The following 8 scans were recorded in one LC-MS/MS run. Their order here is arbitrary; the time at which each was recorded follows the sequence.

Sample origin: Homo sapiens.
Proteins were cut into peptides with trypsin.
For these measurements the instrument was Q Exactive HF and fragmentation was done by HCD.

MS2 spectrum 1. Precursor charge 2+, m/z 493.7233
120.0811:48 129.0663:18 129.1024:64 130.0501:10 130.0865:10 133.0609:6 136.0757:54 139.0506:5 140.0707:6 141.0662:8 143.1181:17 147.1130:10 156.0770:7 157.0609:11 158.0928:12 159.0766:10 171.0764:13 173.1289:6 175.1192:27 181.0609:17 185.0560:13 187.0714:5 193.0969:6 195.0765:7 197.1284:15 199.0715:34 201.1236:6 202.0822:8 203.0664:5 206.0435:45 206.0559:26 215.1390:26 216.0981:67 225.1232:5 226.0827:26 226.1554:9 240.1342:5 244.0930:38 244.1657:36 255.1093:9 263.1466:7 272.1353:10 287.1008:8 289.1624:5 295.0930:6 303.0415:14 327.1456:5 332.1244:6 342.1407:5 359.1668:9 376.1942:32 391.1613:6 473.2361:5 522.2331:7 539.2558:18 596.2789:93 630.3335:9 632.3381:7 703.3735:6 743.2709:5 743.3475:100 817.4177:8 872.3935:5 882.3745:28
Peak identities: 175.12 [y1 +R], 289.16 [y2 +N], 376.19 [y3 +S], 539.26 [y4 +Y], 596.28 [y5 +G], 743.35 [y6 +F], 872.39 [y7 +E], 244.09 [b2 +NE], 391.16 [b3 +F], 158.09 [y1-NH3], 272.14 [y2-NH3], 359.17 [y3-NH3], 522.23 [y4-NH3], 226.08 [b2-H2O], 216.10 [a2], 202.08 [internal SN], 120.08 [imm(F)], 136.08 [imm(Y)]
Rank 1: NEFGYSNR (0.99)
Recorded at 24.9 min

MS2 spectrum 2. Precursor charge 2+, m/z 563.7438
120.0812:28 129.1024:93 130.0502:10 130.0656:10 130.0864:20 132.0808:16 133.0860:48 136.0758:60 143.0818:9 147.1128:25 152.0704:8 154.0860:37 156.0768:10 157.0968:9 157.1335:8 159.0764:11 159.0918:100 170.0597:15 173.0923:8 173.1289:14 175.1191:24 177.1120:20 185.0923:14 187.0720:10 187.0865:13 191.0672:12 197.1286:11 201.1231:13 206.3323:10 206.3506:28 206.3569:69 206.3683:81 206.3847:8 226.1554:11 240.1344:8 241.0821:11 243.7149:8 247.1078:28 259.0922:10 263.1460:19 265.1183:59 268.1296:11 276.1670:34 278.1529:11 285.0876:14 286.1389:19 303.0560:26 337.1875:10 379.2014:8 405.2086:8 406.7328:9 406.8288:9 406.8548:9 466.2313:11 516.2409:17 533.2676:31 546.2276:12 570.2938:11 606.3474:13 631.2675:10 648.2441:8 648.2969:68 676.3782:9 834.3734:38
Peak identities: 175.12 [y1 +R], 276.17 [y2 +T], 405.21 [y3 +E], 533.27 [y4 +Q], 648.30 [y5 +D], 834.37 [y6 +W], 516.24 [y4-NH3], 631.27 [y5-NH3], 265.12 [a2], 136.08 [imm(Y)], 159.09 [imm(W)]
Rank 1: EYWDQETR (0.99)
Recorded at 30.8 min

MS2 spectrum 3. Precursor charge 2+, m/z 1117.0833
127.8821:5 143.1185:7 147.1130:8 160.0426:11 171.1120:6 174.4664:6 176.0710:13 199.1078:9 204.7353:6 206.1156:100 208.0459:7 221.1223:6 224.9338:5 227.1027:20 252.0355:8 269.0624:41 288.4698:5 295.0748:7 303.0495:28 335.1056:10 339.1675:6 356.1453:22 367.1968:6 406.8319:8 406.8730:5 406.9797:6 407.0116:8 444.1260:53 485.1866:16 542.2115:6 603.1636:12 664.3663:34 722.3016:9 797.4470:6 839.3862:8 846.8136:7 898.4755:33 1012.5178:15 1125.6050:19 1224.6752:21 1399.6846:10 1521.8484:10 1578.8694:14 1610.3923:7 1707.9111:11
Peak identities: 147.11 [y1 +K], 367.20 [y3 +GY], 664.37 [y6 +PSL], 898.48 [y8 +PH], 1012.52 [y9 +N], 1125.61 [y10 +L], 1224.68 [y11 +V], 1521.85 [y14 +PTV], 1578.87 [y15 +G], 1707.91 [y16 +E], 171.11 [b2 +AV], 143.12 [a2], 356.15 [internal PEE], 485.19 [internal PEEE], 542.21 [internal PEEEG]
Rank 1: AVPEEEGPTVVLNPHPSLGYK (0.99)
Recorded at 43.8 min

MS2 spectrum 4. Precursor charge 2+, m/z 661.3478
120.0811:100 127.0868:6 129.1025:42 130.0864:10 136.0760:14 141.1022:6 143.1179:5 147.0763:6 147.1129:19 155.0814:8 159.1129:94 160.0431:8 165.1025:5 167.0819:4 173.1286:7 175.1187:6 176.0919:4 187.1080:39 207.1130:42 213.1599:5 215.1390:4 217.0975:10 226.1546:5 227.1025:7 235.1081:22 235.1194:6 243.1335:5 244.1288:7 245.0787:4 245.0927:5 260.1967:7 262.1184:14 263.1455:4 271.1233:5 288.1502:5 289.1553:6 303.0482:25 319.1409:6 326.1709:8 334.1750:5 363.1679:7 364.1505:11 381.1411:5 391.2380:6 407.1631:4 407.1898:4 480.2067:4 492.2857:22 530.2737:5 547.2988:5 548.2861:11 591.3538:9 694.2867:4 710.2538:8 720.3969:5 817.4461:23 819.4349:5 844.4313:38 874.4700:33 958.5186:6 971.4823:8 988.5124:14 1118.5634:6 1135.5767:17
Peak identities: 147.11 [y1 +K], 260.20 [y2 +L], 391.24 [y3 +M], 492.29 [y4 +T], 591.35 [y5 +V], 720.40 [y6 +E], 817.45 [y7 +P], 874.47 [y8 +G], 988.51 [y9 +N], 1135.58 [y10 +F], 187.11 [b2 +SV], 334.18 [b3 +F], 129.10 [y1-H2O], 130.09 [y1-NH3], 971.48 [y9-NH3], 1118.56 [y10-NH3], 159.11 [a2], 127.09 [internal GP-CO], 155.08 [internal GP], 227.10 [internal PE], 262.12 [internal FN], 319.14 [internal FNG], 326.17 [internal PEV], 120.08 [imm(F)]
Rank 1: SVFNGPEVTMLK (0.99)
Recorded at 49.8 min

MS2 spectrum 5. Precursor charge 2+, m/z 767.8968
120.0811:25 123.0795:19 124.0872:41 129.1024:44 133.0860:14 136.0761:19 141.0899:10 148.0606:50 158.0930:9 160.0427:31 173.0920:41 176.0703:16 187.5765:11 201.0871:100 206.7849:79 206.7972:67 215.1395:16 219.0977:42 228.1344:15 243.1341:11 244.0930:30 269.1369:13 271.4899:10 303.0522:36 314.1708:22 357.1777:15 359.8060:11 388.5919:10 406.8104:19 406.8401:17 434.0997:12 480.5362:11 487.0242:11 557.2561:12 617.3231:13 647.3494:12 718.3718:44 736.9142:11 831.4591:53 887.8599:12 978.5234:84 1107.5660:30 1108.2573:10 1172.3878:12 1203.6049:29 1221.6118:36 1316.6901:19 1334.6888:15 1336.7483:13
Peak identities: 148.06 [y1 +E], 219.10 [y2 +A], 617.32 [y5 +REL], 718.37 [y6 +T], 831.46 [y7 +L], 978.52 [y8 +F], 1107.57 [y9 +E], 1221.61 [y10 +N], 1334.69 [y11 +L], 201.09 [b2 +AE], 314.17 [b3 +L], 557.26 [b5 +NE], 1203.60 [b10], 1316.69 [b11 +L], 173.09 [a2], 215.14 [internal LT], 228.13 [internal LN], 243.13 [internal EL], 244.09 [internal NE], 357.18 [internal ELN], 120.08 [imm(F)]
Rank 1: AELNEFLTRELAE (0.99)
Recorded at 59.1 min

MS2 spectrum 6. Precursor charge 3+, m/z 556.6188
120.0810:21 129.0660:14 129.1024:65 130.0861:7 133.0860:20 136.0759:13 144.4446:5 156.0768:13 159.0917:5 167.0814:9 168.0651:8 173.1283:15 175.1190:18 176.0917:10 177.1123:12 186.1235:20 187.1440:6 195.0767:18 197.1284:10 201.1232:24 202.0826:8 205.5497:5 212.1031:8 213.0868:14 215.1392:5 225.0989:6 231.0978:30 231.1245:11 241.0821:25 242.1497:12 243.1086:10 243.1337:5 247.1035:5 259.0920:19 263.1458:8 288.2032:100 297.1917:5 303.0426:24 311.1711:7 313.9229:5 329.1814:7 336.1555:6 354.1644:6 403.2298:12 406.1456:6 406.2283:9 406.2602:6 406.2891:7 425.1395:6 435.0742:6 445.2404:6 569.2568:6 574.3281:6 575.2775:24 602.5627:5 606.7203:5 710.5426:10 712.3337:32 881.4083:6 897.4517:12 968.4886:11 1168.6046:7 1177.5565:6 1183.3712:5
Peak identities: 175.12 [y1 +R], 288.20 [y2 +L], 403.23 [y3 +D], 575.28 [y5 +GD], 712.33 [y6 +H], 897.45 [y8 +GK], 968.49 [y9 +A], 1168.60 [y11 +SL], 259.09 [b2 +EE], 241.08 [b2-H2O], 354.16 [b3-H2O], 569.26 [b5-H2O], 231.10 [a2], 242.15 [internal LAG], 311.17 [internal LQS-H2O], 329.18 [internal LQS], 425.14 [internal HGDD]
Rank 1: EELQSLAGKHGDDLR (0.99)
Recorded at 27.6 min

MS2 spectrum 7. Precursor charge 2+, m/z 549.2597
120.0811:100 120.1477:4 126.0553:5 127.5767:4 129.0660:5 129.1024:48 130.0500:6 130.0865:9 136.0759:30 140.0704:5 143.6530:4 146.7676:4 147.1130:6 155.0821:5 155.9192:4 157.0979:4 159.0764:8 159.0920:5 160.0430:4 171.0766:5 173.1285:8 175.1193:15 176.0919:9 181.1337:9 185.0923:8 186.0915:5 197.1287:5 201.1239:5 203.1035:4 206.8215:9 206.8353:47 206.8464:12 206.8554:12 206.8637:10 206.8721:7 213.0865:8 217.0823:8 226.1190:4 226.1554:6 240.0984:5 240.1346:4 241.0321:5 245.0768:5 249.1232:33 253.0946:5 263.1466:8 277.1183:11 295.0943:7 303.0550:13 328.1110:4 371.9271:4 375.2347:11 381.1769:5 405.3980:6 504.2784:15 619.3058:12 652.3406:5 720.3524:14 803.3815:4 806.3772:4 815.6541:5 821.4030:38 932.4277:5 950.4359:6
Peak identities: 175.12 [y1 +R], 375.23 [y3 +SL], 504.28 [y4 +E], 619.31 [y5 +D], 720.35 [y6 +T], 821.40 [y7 +T], 950.44 [y8 +E], 277.12 [b2 +FE], 932.43 [y8-H2O], 249.12 [a2], 120.08 [imm(F)]
Rank 1: FETTDESLR (0.99)
Recorded at 26.1 min

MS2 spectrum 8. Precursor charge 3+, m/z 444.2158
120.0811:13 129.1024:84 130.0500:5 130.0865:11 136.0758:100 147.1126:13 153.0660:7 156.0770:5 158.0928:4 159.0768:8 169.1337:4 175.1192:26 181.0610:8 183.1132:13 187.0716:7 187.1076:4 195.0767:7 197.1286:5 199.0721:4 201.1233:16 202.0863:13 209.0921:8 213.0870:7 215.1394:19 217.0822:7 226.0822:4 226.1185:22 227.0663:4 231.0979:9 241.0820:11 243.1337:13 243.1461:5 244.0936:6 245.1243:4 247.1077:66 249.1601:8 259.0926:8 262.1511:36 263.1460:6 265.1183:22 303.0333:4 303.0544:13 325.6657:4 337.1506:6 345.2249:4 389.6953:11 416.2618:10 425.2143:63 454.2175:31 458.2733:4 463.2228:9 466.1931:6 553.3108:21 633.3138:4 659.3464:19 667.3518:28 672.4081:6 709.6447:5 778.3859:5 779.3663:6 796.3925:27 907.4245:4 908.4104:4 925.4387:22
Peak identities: 175.12 [y1 +R], 262.15 [y2 +S], 425.21 [y3 +Y], 553.31 [y4 +K], 667.35 [y5 +N], 796.39 [y6 +E], 925.44 [y7 +E], 463.22 [y7(2+)], 158.09 [y1-NH3], 245.12 [y2-NH3], 325.67 [y5-NH3(2+)], 778.39 [y6-H2O], 779.37 [y6-NH3], 389.70 [y6-H2O(2+)], 907.42 [y7-H2O], 908.41 [y7-NH3], 454.22 [y7-H2O(2+)], 265.12 [a2], 215.14 [internal IE-CO], 226.08 [internal EN-H2O], 231.10 [internal EE-CO], 241.08 [internal EE-H2O], 243.13 [internal IE], 243.15 [internal NK], 244.09 [internal EN], 259.09 [internal EE], 136.08 [imm(Y)]
Rank 1: EYIEENKYSR (0.99)
Recorded at 21.4 min